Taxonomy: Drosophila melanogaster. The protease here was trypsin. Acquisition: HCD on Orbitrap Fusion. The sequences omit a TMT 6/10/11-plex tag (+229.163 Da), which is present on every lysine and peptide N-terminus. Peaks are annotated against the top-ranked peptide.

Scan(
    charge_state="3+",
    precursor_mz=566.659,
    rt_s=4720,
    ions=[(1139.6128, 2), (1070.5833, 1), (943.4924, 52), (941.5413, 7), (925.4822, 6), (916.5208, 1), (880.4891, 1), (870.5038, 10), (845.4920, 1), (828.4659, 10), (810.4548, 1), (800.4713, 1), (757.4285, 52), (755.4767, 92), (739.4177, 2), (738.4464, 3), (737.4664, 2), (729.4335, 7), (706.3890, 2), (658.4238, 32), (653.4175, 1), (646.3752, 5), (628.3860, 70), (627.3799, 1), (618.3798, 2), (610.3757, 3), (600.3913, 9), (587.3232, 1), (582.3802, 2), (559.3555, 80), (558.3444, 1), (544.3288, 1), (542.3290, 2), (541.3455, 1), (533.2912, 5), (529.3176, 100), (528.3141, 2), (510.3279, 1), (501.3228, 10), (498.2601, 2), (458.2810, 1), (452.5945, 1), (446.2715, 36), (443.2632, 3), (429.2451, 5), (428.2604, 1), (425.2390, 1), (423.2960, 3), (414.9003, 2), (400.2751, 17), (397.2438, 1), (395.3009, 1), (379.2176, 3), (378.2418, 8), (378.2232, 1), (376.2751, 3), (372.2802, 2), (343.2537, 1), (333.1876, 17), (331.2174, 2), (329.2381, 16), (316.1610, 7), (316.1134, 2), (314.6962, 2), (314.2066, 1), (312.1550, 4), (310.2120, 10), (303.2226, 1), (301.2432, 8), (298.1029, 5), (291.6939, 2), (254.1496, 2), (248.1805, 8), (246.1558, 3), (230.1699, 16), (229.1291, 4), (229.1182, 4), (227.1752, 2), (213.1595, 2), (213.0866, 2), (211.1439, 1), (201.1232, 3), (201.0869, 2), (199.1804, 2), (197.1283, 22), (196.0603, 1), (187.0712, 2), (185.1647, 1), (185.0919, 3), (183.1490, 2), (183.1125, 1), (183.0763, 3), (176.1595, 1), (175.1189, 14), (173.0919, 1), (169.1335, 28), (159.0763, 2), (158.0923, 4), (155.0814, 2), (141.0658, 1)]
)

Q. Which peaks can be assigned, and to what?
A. 141.0658 int SA-H2O, 158.0923 y1-NH3, 159.0763 int SA, 169.1335 int PV-CO, 173.0919 int AE-CO, 175.1189 y1, 183.0763 int AE-H2O, 183.1125 int LS-H2O, 185.0919 int DP-CO, 185.1647 int VI-CO, 187.0712 int AD, 197.1283 int PV, 199.1804 int IL-CO, 201.0869 int AE, 201.1232 int LS, 213.0866 int DP, 213.1595 int VI, 227.1752 int IL, 229.1182 int EV, 229.1291 y2-NH3, 230.1699 cleaved tag, 246.1558 y2, 298.1029 int EAD-H2O, 301.2432 a1, 310.2120 int PVI, 312.1550 int DPV, 314.2066 int ILS, 316.1134 int EAD, 316.1610 y3-NH3, 329.2381 b1, 333.1876 y3, 372.2802 a2, 378.2418 y7²⁺, 400.2751 b2, 423.2960 int PVIL, 425.2390 int DPVI, 428.2604 y4-H2O, 429.2451 y4-NH3, 446.2715 y4, 501.3228 a3, 510.3279 int PVILS, 529.3176 b3, 541.3455 y5-H2O, 542.3290 y5-NH3, 559.3555 y5, 600.3913 a4, 610.3757 b4-H2O, 628.3860 b4, 658.4238 y6, 729.4335 a5, 737.4664 y7-H2O, 738.4464 y7-NH3, 739.4177 b5-H2O, 755.4767 y7, 757.4285 b5, 800.4713 a6, 810.4548 b6-H2O, 828.4659 b6, 870.5038 y8, 925.4822 b7-H2O, 941.5413 y9, 943.4924 b7, 1070.5833 y10, 1139.6128 b9

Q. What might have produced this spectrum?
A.
1. VAEVEADPVILSAR - confident, 99%

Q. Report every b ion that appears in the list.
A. b1, b2, b3, b4, b5, b6, b7 and b9.

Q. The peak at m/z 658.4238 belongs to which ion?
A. The peak at m/z 658.4238 is assigned to y6, which represents the last 6 residues (VILSAR), charge 1+.

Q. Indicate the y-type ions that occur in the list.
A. y1, y2, y3, y4, y5, y6, y7, y8, y9 and y10.

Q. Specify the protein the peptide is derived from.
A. RE53092p (CG1143, Q32KE4), residues 282 to 295; number of other genes with the same peptide: 1.